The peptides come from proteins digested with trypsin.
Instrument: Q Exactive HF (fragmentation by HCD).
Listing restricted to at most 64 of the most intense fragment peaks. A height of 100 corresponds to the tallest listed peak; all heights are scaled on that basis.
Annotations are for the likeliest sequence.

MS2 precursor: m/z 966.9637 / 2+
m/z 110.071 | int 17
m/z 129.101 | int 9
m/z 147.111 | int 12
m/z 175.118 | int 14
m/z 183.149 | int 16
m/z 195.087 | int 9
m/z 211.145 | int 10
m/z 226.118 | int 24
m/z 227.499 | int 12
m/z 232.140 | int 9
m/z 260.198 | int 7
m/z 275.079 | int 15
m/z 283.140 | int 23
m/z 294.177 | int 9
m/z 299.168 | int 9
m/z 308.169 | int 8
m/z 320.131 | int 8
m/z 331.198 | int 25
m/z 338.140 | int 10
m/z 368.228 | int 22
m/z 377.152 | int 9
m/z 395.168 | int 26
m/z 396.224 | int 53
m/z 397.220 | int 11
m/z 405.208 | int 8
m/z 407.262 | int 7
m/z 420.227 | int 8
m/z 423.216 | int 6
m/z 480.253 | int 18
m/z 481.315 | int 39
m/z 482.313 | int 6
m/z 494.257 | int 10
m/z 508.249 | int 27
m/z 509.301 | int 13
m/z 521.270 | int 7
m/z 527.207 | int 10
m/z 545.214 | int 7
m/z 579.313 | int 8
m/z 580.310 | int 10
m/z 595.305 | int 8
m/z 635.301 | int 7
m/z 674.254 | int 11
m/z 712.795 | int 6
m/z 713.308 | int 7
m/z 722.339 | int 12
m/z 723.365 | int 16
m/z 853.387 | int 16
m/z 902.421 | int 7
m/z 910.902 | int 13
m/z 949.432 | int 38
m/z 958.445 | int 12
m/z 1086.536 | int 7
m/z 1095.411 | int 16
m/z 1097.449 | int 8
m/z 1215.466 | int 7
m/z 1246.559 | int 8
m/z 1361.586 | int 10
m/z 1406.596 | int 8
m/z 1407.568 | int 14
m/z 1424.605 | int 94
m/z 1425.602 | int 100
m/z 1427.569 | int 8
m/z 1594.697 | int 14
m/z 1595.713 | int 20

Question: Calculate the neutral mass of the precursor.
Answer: Applying (m/z − 1.00728) × 2 yields 1931.913 Da.

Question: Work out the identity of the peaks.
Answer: {"y1-H2O": 129.101, "y1": 147.111, "a2": 183.149, "b2": 211.145, "y2": 260.198, "internal PQG": 283.140, "internal QGL": 299.168, "a4": 368.228, "b4": 396.224, "y3": 420.227, "b5": 509.301, "y4": 521.270, "y5": 635.301, "y12++": 712.795, "y6": 722.339, "y7": 853.387, "precursor-NH3++": 958.445, "y9": 1097.449, "y12-H2O": 1406.596, "y12-NH3": 1407.568, "y12": 1424.605, "y12 iso1": 1425.602, "y14": 1594.697, "y14 iso1": 1595.713}

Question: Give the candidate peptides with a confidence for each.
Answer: {"LPQGLPTEEDMSNTC(cam)LK": "90%"}